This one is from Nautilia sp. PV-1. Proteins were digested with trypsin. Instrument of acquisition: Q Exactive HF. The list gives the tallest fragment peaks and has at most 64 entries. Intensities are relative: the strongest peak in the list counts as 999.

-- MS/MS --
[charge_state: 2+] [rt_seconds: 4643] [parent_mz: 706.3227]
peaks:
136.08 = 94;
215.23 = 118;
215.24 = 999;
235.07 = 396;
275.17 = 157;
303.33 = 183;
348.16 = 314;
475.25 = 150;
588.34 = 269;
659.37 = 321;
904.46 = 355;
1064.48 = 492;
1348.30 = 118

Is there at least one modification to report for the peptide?
Yes, this peptide has oxidation on M1 and carbamidomethylation on C4.

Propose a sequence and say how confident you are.
1) M(+15.99)SLC(+57.02)NMAIEAGAK - very strong, 99%

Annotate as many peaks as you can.
235.07 [b2], 275.17 [y3], 348.16 [b3], 475.25 [y5], 588.34 [y6], 659.37 [y7], 904.46 [y9], 1064.48 [y10]

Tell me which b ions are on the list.
b2 and b3.